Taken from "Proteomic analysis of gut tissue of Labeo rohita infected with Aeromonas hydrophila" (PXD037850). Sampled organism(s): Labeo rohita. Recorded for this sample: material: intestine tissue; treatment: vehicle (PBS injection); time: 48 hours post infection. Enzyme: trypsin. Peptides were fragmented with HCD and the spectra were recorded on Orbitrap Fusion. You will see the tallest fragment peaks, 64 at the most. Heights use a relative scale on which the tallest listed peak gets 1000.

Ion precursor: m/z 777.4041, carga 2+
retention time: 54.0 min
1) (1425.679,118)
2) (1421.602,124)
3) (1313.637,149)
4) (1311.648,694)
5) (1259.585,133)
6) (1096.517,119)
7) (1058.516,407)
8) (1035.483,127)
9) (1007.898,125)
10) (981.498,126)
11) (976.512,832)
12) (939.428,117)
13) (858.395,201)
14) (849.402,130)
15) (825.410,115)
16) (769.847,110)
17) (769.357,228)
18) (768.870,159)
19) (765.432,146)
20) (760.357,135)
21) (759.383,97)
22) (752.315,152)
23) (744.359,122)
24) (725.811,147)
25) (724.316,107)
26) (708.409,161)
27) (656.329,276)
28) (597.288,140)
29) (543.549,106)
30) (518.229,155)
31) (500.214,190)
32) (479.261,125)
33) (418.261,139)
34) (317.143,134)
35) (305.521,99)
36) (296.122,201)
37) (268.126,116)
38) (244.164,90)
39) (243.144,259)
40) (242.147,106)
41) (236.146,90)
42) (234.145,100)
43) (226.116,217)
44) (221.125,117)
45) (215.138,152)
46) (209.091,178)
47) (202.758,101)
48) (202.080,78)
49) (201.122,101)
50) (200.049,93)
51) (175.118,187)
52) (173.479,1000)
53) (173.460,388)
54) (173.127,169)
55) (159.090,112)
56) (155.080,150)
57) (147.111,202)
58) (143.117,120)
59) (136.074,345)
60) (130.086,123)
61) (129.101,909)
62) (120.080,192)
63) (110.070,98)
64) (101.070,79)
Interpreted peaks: 129.101 y1-H2O | 1311.648 y12 | 1058.516 y9 | 656.329 y12++ | 243.144 b2 | 226.116 b2-NH3 | 147.111 y1 | 858.395 y7 | 120.080 immonium F | 597.288 y5 | 479.261 b9++ | 130.086 y1-NH3 | 744.359 y6 | 1425.679 y13 | 234.145 y2
Interpretation: KNPGVTVNFSEFSK
Estimated probability: 99%
Not ruled out: nothing close
Modified residues: none | Calculated mass: 1552.7886 Da | Backbone bonds with an ion: 8 of 13 | From protein: High mobility group protein B3 (H4Q32_019059, A0ABQ8LK49)